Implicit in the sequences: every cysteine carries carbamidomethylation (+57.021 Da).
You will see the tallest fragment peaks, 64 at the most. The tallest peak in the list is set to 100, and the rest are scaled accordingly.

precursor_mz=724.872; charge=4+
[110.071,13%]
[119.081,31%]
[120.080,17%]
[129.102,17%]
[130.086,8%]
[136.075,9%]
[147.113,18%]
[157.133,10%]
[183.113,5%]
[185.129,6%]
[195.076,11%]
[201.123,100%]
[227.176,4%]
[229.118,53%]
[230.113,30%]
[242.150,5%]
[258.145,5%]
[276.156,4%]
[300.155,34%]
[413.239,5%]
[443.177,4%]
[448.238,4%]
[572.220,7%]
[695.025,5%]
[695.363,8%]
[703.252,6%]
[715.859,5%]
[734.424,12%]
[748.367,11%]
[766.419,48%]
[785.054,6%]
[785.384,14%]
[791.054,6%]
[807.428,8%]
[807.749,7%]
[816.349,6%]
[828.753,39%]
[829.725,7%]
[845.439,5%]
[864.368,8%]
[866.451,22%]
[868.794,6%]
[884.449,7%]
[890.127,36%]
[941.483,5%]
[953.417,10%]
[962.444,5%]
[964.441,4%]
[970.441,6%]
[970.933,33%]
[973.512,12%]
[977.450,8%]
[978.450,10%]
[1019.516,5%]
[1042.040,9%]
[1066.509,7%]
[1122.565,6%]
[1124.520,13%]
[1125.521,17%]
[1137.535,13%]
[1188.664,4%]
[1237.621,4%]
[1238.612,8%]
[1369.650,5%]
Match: DLAILQCHGELDPM[Oxidation]VPVRFGALTAEK, 0.99
Modifications: oxidation on M14
Elemental formula: C127H206N34O39S2
Explained intensity: 62%
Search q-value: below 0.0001
Order not shown by the fragments: D1-L2, G9-E10, L11-D12, P13-V15, P16-L22, T23-A24
Ion assignments:
[110.071,13%] H immonium
[119.081,31%] ?
[120.080,17%] F immonium
[129.102,17%] y1-H2O+
[130.086,8%] y1-NH3+
[136.075,9%] ?
[147.113,18%] y1+
[157.133,10%] LA-CO internal
[183.113,5%] ?
[185.129,6%] LA internal
[195.076,11%] ?
[201.123,100%] a2+
[227.176,4%] IL internal
[229.118,53%] b2+
[230.113,30%] ?
[242.150,5%] LQ internal
[258.145,5%] y2-H2O+
[276.156,4%] y2+
[300.155,34%] b3+
[413.239,5%] b4+
[443.177,4%] ?
[448.238,4%] y4+
[572.220,7%] ?
[695.025,5%] y19+++
[695.363,8%] y19+++ isotope
[703.252,6%] ?
[715.859,5%] ?
[734.424,12%] y14-CH4SO++
[748.367,11%] y20+++
[766.419,48%] y14++
[785.054,6%] ?
[785.384,14%] ?
[791.054,6%] y21+++
[807.428,8%] ?
[807.749,7%] ?
[816.349,6%] ?
[828.753,39%] y22+++
[829.725,7%] ?
[845.439,5%] ?
[864.368,8%] ?
[866.451,22%] y23+++
[868.794,6%] ?
[884.449,7%] ?
[890.127,36%] y24+++
[941.483,5%] ?
[953.417,10%] ?
[962.444,5%] ?
[964.441,4%] ?
[970.441,6%] ?
[970.933,33%] ?
[973.512,12%] y18++
[977.450,8%] ?
[978.450,10%] ?
[1019.516,5%] ?
[1042.040,9%] y19++
[1066.509,7%] ?
[1122.565,6%] ?
[1124.520,13%] ?
[1125.521,17%] ?
[1137.535,13%] b10+
[1188.664,4%] y11+
[1237.621,4%] ?
[1238.612,8%] ?
[1369.650,5%] ?

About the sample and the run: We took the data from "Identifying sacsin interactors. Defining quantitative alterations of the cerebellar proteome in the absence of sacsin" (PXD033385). Species listed for the study: Homo sapiens and Mus musculus. The sample: strain: C57BL/6; material: cerebellum; genotype: Sacs knockout; extract: whole tissue lysate (8 M urea); method: Orbitrap Exploris 480. The proteins underwent trypsin digestion. The data were collected using HCD fragmentation.